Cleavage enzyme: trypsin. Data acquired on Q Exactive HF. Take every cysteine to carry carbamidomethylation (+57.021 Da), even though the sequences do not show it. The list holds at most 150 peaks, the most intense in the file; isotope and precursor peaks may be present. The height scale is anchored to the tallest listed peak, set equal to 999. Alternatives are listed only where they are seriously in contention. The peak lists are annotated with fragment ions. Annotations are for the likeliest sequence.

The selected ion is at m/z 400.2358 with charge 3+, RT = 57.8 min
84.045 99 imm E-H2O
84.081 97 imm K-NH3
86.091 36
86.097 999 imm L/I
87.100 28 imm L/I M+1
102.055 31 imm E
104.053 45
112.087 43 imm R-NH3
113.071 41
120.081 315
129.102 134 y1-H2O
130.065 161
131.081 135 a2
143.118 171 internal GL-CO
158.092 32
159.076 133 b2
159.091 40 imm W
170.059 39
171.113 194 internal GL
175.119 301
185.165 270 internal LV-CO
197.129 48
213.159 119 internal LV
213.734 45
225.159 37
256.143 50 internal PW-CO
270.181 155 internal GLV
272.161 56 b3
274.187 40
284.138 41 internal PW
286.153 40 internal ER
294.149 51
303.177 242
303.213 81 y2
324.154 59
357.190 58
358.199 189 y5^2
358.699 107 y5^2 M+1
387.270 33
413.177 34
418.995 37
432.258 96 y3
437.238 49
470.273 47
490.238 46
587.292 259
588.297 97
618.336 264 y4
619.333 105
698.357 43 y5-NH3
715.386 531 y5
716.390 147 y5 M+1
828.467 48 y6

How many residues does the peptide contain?
The peptide has 10 residues.

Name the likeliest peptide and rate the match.
TGLVLPWERK
Est. probability: 99%

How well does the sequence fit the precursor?
The theoretical value, m/z 400.2363, yields a relative error of -1.2 ppm.